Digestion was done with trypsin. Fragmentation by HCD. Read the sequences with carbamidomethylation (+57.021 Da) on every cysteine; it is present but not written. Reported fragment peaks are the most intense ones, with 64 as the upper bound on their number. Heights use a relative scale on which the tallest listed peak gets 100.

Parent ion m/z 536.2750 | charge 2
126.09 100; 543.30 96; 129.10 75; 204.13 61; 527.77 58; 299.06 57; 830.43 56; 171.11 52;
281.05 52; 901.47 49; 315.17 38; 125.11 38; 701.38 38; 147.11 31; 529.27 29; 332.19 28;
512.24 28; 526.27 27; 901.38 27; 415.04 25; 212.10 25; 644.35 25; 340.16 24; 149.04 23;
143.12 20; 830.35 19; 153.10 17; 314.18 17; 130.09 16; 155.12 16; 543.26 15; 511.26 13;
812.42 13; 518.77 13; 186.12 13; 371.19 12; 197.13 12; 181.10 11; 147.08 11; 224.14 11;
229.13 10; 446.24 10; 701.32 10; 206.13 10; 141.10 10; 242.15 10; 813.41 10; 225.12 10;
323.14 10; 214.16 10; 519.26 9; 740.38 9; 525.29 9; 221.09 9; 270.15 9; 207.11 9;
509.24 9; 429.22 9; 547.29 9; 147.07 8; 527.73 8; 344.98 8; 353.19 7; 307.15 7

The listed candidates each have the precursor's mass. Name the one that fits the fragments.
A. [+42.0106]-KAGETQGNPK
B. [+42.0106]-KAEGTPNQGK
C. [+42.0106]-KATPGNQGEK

B, that is, [+42.0106]-KAEGTPNQGK. Counting the matched b and y ions gives 5 for A, 9 for B and 3 for C.

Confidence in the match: 0.99
Explained peaks: 147.11 [y(1)]; 204.13 [y(2)]; 332.19 [y(3)]; 446.24 [y(4)]; 543.30 [y(5)]; 171.11 [b(1)]; 242.15 [b(2)]; 371.19 [b(3)]; 529.27 [b(5)]; 129.10 [y(1)-H2O]; 130.09 [y(1)-NH3]; 186.12 [y(2)-H2O]; 314.18 [y(3)-H2O]; 315.17 [y(3)-NH3]; 429.22 [y(4)-NH3]; 526.27 [y(5)-NH3]; 224.14 [b(2)-H2O]; 225.12 [b(2)-NH3]; 353.19 [b(3)-H2O]; 511.26 [b(5)-H2O]; 512.24 [b(5)-NH3]; 143.12 [a(1)]; 214.16 [a(2)]; 340.16 [internal PNQ]